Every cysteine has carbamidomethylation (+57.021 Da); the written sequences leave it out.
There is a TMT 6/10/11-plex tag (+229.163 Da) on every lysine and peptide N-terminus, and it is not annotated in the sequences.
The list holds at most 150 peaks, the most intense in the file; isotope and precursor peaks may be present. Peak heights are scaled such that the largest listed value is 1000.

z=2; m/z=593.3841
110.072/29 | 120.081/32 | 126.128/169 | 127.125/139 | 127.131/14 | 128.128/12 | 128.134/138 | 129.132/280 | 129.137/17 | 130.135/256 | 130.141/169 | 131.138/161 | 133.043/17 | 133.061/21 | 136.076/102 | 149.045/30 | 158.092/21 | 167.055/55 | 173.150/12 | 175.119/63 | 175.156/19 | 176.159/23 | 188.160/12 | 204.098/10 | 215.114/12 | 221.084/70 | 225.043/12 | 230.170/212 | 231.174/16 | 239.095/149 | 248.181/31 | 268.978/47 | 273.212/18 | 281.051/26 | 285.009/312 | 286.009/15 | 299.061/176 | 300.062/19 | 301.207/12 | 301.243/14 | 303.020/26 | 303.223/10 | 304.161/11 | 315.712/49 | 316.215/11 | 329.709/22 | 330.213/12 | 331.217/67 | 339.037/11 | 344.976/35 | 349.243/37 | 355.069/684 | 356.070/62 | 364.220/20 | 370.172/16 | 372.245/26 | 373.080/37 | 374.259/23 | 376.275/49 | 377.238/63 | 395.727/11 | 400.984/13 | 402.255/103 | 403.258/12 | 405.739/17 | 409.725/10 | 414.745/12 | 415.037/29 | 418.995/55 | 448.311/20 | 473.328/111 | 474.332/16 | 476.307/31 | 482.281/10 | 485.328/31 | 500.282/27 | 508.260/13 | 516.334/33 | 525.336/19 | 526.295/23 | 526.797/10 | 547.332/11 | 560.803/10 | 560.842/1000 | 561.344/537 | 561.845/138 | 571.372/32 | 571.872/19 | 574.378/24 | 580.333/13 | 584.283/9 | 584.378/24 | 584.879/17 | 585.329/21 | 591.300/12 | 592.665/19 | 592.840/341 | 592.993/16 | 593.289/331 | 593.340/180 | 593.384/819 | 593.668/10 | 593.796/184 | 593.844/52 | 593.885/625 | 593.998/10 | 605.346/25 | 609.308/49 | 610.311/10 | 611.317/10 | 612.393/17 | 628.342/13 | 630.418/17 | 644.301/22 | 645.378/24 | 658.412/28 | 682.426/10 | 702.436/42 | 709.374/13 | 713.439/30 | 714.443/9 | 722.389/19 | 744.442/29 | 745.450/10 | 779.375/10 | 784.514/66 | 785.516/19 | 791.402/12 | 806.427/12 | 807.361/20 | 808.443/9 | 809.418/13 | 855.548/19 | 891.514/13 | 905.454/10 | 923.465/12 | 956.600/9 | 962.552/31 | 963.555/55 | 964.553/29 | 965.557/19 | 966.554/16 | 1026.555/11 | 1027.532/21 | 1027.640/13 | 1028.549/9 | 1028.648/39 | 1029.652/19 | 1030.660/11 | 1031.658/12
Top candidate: TAPLTPK
How sure: toss-up, 50%
Observed mass: 1184.754 Da
Fragment annotation:
y1	376.275
y2	473.328
y3	574.378
y5	784.514
y6	855.548
b1	331.217
b2	402.255
b4	612.393
b5	713.439
a1	303.223
a2	374.259
p-H2O(2+)	584.378
p(2+)	593.384
whole tag	230.170
reporter ion	126.128
reporter ion	127.125
reporter ion	127.131
reporter ion	128.128
reporter ion	128.134
reporter ion	129.132
reporter ion	129.137
reporter ion	130.135
reporter ion	130.141
reporter ion	131.138
whole tag isotope	231.174
b2 isotope	403.258
y2 isotope	474.332
p-H2O(2+) isotope	584.879
b5 isotope	714.443
y5 isotope	785.516

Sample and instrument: The sample comes from Oceanidesulfovibrio marinus. Sample details: run type: fraction series; strain: CS1; material: cells. Proteins were subjected to digestion with trypsin. Mass spectrometer Q Exactive Plus, fragmentation HCD.